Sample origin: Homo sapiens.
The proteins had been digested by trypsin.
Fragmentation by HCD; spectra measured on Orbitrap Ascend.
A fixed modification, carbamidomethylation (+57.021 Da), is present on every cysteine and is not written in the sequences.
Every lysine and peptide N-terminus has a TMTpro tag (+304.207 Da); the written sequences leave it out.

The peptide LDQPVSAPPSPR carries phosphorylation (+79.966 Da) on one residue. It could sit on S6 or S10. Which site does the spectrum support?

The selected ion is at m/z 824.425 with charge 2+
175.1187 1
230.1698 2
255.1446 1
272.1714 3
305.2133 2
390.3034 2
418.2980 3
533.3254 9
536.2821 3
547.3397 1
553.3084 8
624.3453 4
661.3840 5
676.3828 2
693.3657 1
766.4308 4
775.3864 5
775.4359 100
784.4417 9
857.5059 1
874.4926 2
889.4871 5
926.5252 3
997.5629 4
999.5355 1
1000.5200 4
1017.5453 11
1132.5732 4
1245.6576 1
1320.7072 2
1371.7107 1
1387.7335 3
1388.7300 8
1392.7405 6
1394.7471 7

The modification sits at S6, so the peptide is LDQPVS(+79.97)APPSPR. y5 at 553.3084 and y6 at 624.3453: consistent with S6, not with S10.

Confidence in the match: 99%
Fragment annotation: 175.1187 = y1 | 255.1446 = y2-NH3 | 272.1714 = y2 | 305.2133 = cleaved tag | 390.3034 = a1 | 418.2980 = b1 | 533.3254 = b2 | 536.2821 = y5-NH3 | 553.3084 = y5 | 624.3453 = y6 | 661.3840 = b3 | 693.3657 = y7-H3PO4 | 775.4359 = prec-H3PO4^2 | 857.5059 = b5 | 889.4871 = y9-H3PO4 | 926.5252 = b6-H3PO4 | 997.5629 = b7-H3PO4 | 1017.5453 = y10-H3PO4 | 1132.5732 = y11-H3PO4